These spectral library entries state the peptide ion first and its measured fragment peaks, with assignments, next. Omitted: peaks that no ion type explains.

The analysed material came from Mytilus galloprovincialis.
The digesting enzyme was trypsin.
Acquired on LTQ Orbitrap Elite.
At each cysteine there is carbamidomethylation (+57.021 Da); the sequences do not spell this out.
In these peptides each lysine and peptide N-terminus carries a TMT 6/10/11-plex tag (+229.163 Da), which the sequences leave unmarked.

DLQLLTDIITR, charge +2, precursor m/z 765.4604
MZ=112.087|INT=9.3 R-NH3 immonium
MZ=158.093|INT=8.3 y1-NH3
MZ=175.119|INT=74.6 y1
MZ=197.129|INT=9.6 internal LT-H2O
MZ=215.139|INT=8.2 internal LT
MZ=230.170|INT=49.8 whole tag
MZ=242.150|INT=11.1 internal LQ
MZ=259.140|INT=24.7 y2-NH3
MZ=276.167|INT=11.0 y2
MZ=312.156|INT=10.4 internal LTD-H2O
MZ=330.166|INT=15.2 internal LTD
MZ=345.198|INT=98.0 b1
MZ=355.234|INT=16.7 internal LQL
MZ=389.250|INT=13.5 y3
MZ=430.286|INT=27.1 a2
MZ=443.250|INT=13.9 internal LLTD
MZ=458.281|INT=36.4 b2
MZ=502.335|INT=100.0 y4
MZ=558.344|INT=11.3 a3
MZ=586.340|INT=78.9 b3
MZ=699.425|INT=50.1 b4
MZ=718.408|INT=17.4 y6
MZ=812.507|INT=17.8 b5
MZ=831.495|INT=20.0 y7
MZ=944.574|INT=12.1 y8
MZ=1011.554|INT=13.0 b7-NH3
MZ=1028.586|INT=87.9 b7
MZ=1072.628|INT=12.8 y9
MZ=1185.712|INT=46.1 y10
Reliability: 0.99

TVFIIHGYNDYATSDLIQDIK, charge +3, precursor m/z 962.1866
MZ=110.071|INT=49.0 H immonium
MZ=136.075|INT=10.3 Y immonium
MZ=193.097|INT=4.8 internal GY-CO
MZ=195.087|INT=9.4 internal HG
MZ=201.122|INT=6.5 internal DL-CO
MZ=221.091|INT=5.9 internal GY
MZ=229.117|INT=6.3 internal DL
MZ=230.170|INT=32.8 whole tag
MZ=331.217|INT=6.7 b1
MZ=358.150|INT=4.6 internal HGY
MZ=376.274|INT=28.2 y1
MZ=402.290|INT=6.7 a2
MZ=430.284|INT=12.7 b2
MZ=489.359|INT=32.1 y2
MZ=499.303|INT=5.6 b7^2
MZ=549.357|INT=7.9 a3
MZ=577.353|INT=54.6 b3
MZ=604.385|INT=14.6 y3
MZ=662.437|INT=14.3 a4
MZ=690.437|INT=100.0 b4
MZ=715.414|INT=5.9 y4-NH3
MZ=732.443|INT=19.7 y4
MZ=803.518|INT=82.4 b5
MZ=812.421|INT=6.4 b12^2
MZ=845.522|INT=13.3 y5
MZ=940.574|INT=5.5 b6
MZ=958.610|INT=5.5 y6
MZ=1389.724|INT=20.6 b10
Reliability: 0.99